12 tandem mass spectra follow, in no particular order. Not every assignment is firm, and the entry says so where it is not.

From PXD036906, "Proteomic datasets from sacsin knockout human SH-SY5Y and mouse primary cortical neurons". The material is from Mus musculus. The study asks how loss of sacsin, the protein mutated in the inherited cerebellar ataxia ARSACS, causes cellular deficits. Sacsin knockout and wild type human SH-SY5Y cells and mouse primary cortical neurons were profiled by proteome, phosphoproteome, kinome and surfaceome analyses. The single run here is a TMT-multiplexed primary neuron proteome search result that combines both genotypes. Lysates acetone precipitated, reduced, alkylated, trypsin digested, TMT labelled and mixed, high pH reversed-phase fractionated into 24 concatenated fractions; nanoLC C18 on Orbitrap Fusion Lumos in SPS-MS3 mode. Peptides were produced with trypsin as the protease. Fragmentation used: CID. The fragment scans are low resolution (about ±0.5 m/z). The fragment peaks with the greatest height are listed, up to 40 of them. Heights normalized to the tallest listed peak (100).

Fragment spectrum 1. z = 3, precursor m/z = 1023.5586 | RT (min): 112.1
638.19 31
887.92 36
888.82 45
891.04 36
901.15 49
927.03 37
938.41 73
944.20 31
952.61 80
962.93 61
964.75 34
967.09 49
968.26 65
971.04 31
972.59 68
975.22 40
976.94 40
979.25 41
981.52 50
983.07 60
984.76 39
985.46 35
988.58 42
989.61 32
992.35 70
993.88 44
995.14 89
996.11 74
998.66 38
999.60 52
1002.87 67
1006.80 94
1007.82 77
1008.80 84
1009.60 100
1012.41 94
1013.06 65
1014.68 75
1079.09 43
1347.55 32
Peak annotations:
- 638.19: y3
- 1002.87: y15^2+
- 952.61: b6
- 1347.55: b21^2+
Likeliest peptide: [TMT6plex]-NANLYFLDVVQQANTIFHLFDK[TMT6plex] (weak, 60%)
Neutral mass: 3067.654 Da

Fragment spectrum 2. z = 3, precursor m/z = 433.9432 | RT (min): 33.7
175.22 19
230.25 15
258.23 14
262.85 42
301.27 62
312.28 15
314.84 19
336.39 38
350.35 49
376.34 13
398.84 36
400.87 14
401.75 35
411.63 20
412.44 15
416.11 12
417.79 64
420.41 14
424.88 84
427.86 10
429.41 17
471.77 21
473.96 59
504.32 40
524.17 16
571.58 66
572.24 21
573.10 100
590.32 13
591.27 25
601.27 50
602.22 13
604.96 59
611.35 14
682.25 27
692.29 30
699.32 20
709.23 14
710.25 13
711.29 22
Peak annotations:
- 376.34: y1
- 504.32: y3
- 601.27: y4
- 301.27: y4^2+
- 336.39: y5^2+
- 258.23: b2^2+
- 314.84: b3^2+
- 699.32: b4
- 350.35: b4^2+
- 398.84: b5^2+
- 416.11: y2-NH3
- 611.35: b3-NH3
- 427.86: prec-H2O^3+
- 602.22: y4 13C
Likeliest peptide: [TMT6plex]-RELAPAGK[TMT6plex] (very strong, 98%)
Neutral mass: 1298.808 Da

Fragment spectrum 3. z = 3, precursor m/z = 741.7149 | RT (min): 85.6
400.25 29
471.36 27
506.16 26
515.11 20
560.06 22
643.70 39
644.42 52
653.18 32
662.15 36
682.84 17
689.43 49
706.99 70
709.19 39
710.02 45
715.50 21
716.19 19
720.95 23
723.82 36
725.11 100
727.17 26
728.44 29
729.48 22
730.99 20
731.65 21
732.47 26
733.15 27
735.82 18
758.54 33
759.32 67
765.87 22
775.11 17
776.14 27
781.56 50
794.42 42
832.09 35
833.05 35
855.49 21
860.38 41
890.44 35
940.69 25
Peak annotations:
- 400.25: y4
- 758.54: y14^2+
- 794.42: y15^2+
- 653.18: b10^2+
- 759.32: b12^2+
- 890.44: b6-H2O
- 560.06: y5 or y10^2+
- 709.19: y13^2+ or b11^2+
- 735.82: prec-H2O^3+
Likeliest peptide: [TMT6plex]-C[Carbamidomethyl]C[Carbamidomethyl]SAVTPVTVLVFC[Carbamidomethyl]GPAR (strong, 90%)
Neutral mass: 2222.123 Da

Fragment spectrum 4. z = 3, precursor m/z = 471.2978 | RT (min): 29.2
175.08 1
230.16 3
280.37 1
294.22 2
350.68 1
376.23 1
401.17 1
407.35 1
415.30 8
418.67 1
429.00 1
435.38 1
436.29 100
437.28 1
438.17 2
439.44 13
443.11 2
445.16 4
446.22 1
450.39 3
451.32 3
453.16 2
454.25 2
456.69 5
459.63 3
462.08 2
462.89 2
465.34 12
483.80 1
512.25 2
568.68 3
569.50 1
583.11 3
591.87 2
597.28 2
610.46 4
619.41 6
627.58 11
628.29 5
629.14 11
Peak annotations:
- 415.30: b3^2+
- 512.25: b5^2+
- 619.41: b7^2+
- 465.34: prec-H2O^3+
Likeliest peptide: [TMT6plex]-K[TMT6plex]LEHGLTR (strong, 90%)
Neutral mass: 1410.872 Da

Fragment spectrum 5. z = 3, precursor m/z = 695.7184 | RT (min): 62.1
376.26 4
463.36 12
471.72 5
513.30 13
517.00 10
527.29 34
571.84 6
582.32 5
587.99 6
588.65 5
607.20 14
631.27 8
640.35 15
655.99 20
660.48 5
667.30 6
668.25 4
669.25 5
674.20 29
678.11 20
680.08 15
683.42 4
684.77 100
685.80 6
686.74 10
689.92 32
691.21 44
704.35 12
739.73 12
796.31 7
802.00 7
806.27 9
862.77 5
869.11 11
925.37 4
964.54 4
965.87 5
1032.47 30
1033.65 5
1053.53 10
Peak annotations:
- 607.20: y5
- 806.27: y7
- 1032.47: y9
- 517.00: y9^2+
- 925.37: b6
- 463.36: b6^2+
- 1053.53: b7
- 527.29: b7^2+
- 640.35: b9^2+
- 704.35: b10^2+
- 739.73: b11^2+
- 571.84: y10-H2O^2+
- 667.30: b4-NH3
- 631.27: b9-H2O^2+
- 689.92: prec-H2O^3+
- 1033.65: y9 13C
Likeliest peptide: [TMT6plex]-RQGLLQQPEQAPFTSR (strong, 90%)
Neutral mass: 2084.133 Da

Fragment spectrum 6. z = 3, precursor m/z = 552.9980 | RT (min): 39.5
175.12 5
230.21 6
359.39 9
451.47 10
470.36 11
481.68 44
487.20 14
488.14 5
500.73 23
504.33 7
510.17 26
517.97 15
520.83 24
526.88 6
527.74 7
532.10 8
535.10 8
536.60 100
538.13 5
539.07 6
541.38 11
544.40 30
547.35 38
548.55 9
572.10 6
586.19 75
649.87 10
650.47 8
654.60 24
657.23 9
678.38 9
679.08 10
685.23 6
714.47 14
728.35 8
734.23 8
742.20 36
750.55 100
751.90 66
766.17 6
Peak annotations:
- 175.12: y1
- 451.47: y6^2+
- 500.73: y7^2+
- 649.87: y10^2+
- 359.39: b1
- 544.40: b3
- 657.23: b4
- 678.38: b9^2+
- 742.20: b10^2+
- 487.20: y4 or b2
- 586.19: y9^2+ or b7^2+
- 547.35: prec-H2O^3+
Likeliest peptide: [TMT6plex]-EQGLVGK[TMT6plex]PSQR (very strong, 99%)
Neutral mass: 1655.972 Da

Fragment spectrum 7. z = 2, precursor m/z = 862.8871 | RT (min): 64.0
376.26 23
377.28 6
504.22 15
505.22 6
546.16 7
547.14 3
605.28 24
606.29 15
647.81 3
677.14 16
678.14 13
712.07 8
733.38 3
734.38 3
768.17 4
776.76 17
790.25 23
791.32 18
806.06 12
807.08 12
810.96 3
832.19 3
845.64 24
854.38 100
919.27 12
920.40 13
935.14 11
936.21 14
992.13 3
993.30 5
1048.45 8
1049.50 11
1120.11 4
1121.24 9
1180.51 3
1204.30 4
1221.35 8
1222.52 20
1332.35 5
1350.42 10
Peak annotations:
- 376.26: y1
- 504.22: y2
- 605.28: y3
- 733.38: y4
- 790.25: y5
- 919.27: y6
- 1048.45: y7
- 712.07: y10^2+
- 776.76: y11^2+
- 546.16: b4
- 677.14: b5
- 806.06: b6
- 935.14: b7
- 992.13: b8
- 1120.11: b9
- 1221.35: b10
- 1204.30: b10-NH3
- 1332.35: b11-NH3
- 377.28: y1 13C
- 505.22: y2 13C
- 547.14: b4 13C
Likeliest peptide: [Acetyl]-MEENMEEGQTQK[TMT6plex] (very strong, 99%)
Neutral mass: 1723.760 Da

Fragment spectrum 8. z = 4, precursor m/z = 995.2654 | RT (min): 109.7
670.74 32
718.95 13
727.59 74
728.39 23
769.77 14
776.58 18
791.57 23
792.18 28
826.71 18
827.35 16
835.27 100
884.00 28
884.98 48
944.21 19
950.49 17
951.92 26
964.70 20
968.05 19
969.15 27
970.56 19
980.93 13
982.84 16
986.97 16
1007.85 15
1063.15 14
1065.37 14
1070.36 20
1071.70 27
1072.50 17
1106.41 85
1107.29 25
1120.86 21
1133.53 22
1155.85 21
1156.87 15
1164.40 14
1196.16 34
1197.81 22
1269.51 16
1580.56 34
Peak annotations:
- 670.74: y8^2+
- 727.59: y9^2+
- 791.57: y10^2+
- 835.27: y11^2+
- 884.98: y12^2+
- 1071.70: y15^2+
- 970.56: y22^3+
- 1070.36: b7
- 1106.41: b17^2+
- 1155.85: b18^2+
Likeliest peptide: [TMT6plex]-TLGYQYDPEQLDLAENMVSQNDGSFISK[TMT6plex]K[TMT6plex] (strong, 90%)
Neutral mass: 3977.032 Da

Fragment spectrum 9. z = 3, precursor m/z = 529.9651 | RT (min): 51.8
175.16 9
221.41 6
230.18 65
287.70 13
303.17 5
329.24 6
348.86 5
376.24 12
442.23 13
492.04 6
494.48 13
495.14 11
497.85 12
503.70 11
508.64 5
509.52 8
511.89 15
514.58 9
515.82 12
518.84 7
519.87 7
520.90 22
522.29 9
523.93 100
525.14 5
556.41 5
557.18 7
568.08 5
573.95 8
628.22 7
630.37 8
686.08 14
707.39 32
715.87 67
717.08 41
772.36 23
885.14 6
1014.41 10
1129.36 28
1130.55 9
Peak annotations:
- 175.16: y1
- 230.18: y3^2+
- 287.70: y4^2+
- 573.95: y9^2+
- 630.37: y10^2+
- 329.24: b1
- 442.23: b2
- 628.22: b3
- 772.36: b5
- 1014.41: b7
- 707.39: b10^2+
- 557.18: y4-NH3
- 1129.36: b8 or y9-NH3
- 523.93: prec-H2O^3+
Likeliest peptide: [TMT6plex]-VLWSGLEDQRR (very strong, 99%)
Neutral mass: 1586.873 Da

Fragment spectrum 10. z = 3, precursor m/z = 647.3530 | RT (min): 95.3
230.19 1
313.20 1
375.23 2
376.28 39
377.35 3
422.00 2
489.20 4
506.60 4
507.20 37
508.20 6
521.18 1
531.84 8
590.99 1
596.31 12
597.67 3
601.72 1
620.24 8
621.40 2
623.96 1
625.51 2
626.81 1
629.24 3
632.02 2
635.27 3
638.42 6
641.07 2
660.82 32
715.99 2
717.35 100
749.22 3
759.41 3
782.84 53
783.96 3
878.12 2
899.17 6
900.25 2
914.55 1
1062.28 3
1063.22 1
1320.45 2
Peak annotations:
- 376.28: y1
- 507.20: y2
- 620.24: y3
- 749.22: y4
- 375.23: y4^2+
- 899.17: b7
- 1062.28: b8
- 531.84: b8^2+
- 596.31: b9^2+
- 1320.45: b10
- 660.82: b10^2+
- 717.35: b11^2+
- 782.84: b12^2+
- 489.20: y2-H2O
- 377.35: y1 13C
- 508.20: y2 13C
- 621.40: y3 13C
- 900.25: b7 13C
- 1063.22: b8 13C
Likeliest peptide: [TMT6plex]-LLDADAAYEELMK[TMT6plex] (very strong, 99%)
Neutral mass: 1939.037 Da

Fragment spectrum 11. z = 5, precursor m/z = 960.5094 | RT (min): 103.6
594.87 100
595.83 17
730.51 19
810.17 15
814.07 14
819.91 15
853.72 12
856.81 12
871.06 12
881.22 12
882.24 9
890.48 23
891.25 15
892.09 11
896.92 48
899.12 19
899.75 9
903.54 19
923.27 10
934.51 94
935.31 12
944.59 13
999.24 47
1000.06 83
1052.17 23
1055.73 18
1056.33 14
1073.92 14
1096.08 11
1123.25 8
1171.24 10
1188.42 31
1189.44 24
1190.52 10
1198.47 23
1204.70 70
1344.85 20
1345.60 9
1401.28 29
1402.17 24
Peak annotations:
- 1188.42: y8
- 594.87: y8^2+
- 1056.33: y18^2+
- 1171.24: y20^2+
- 1344.85: b21^2+
- 1401.28: b22^2+
- 1189.44: y8 13C
Likeliest peptide: [TMT6plex]-SQQQK[TMT6plex]PEEEAVSSSQSPTATEIPGPLGSGLMPPLPFFNK[TMT6plex] (weak, 60%)
Neutral mass: 4797.511 Da

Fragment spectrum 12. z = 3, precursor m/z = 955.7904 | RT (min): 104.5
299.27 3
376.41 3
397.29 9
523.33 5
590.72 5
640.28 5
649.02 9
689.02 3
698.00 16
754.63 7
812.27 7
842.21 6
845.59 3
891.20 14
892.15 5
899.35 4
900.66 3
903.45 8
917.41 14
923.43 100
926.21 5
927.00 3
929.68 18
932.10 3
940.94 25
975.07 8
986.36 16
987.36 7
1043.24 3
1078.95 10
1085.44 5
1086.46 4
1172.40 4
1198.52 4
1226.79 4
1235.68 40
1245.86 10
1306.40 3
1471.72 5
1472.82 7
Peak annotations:
- 376.41: y1
- 523.33: y2
- 812.27: y4
- 899.35: y5
- 986.36: y6
- 1085.44: y7
- 1198.52: y8
- 1471.72: y10
- 1043.24: y15^2+
- 1078.95: y16^2+
- 397.29: b1
- 640.28: b9^2+
- 698.00: b10^2+
- 754.63: b11^2+
- 940.94: b14^2+
- 1245.86: b19^2+
- 649.02: b10-H3PO4^2+
- 842.21: b13-H3PO4^2+
- 975.07: b15-H2O^2+
- 891.20: b13^2+ or b14-H3PO4^2+
- 923.43: prec-H3PO4^3+
- 987.36: y6 13C
- 1086.46: y7 13C
Likeliest peptide: [TMT6plex]-S[Phospho]PSEARQDVDLC[Carbamidomethyl]LVSSC[Carbamidomethyl]EFK[TMT6plex] (strong, 90%); or [TMT6plex]-SPS[Phospho]EARQDVDLC[Carbamidomethyl]LVSSC[Carbamidomethyl]EFK[TMT6plex] (very weak, 5%)
The site of the modification is ambiguous.
Neutral mass: 2864.349 Da